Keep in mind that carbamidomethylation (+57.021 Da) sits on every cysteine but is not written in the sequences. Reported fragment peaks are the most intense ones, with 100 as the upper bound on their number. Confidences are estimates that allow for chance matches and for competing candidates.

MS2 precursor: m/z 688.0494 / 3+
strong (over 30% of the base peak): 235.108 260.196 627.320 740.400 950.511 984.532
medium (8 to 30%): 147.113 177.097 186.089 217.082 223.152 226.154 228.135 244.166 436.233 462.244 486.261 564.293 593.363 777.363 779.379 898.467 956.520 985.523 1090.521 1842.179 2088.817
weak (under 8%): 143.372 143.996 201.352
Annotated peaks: 147.113 [y1] | 186.089 [b2] | 228.135 [b4++] | 260.196 [y2] | 593.363 [y5] | 627.320 [b6] | 740.400 [b7] | 950.511 [y8] | 984.532 [b9]
Sequence: GQIRGDLPFKDIEGYLIK (0.99)
Modifications: none | Chemical formula: C95H152N24O27 | Monoisotopic mass: 2061.1259 Da | Mass error: +0.2 ppm | Intensity explained: 52% | Cleavages seen: 9 of 17 | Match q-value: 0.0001 | Protein's organism: Nitrososphaera viennensis | Residues whose order the peaks leave open: G1-Q2, I3-R4, G5-D6, P8-F9, D11-E13, G14-L16

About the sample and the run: In terms of species, the sample is from Nitrososphaera viennensis EN76. The sample: strain: EN76; material: cells; treatment: copper limitation (TETA chelator); time: 13 days; extract: TRIzol protein extract. Digestion protease: trypsin. The instrument in this experiment was Q Exactive Plus. Where isotope peaks gave a fragment's charge, it was converted to its singly charged m/z.